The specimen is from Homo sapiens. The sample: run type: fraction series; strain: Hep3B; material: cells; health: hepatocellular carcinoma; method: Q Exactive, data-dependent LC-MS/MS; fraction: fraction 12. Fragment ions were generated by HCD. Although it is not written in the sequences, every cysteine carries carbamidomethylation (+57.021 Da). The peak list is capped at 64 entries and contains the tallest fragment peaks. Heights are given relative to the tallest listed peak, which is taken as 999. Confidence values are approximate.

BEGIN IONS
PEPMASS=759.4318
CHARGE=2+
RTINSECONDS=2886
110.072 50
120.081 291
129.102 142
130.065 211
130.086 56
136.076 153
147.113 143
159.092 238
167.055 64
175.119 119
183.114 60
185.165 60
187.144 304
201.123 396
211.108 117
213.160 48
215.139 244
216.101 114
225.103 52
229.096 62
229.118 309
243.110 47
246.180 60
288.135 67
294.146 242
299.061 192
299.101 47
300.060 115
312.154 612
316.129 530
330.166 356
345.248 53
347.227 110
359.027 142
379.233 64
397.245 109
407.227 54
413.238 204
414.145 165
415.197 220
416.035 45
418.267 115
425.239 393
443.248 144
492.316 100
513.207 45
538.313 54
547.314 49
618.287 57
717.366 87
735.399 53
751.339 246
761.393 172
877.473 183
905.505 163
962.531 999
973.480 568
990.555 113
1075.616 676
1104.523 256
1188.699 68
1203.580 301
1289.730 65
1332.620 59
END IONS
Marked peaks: y1 at 147.113, y2 at 246.180, y3 at 345.248, y4 at 492.316, y6 at 735.399, y8 at 905.505, y9 at 962.531, y10 at 1075.616, y10^2 at 538.313, y11 at 1188.699, y12 at 1289.730, b2 at 229.118, b3 at 330.166, b4 at 443.248, y1-H2O at 129.102, y1-NH3 at 130.086, b2-H2O at 211.108, b3-H2O at 312.154, b4-H2O at 425.239, a2 at 201.123, internal TI-CO at 187.144, internal TI at 215.139, Imm-F at 120.081
Rank 1: EVTILGGLNEFVVK (0.99)
Modified residues: none
Formula: C70H116N16O21
Calculated monoisotopic mass: 1516.8501 Da
Cleavages seen: 10 of 13
Source protein: Ubiquitin-conjugating enzyme E2 H (UBE2H, P62256)
Organism: Homo sapiens
Measured neutral mass: 1516.849 Da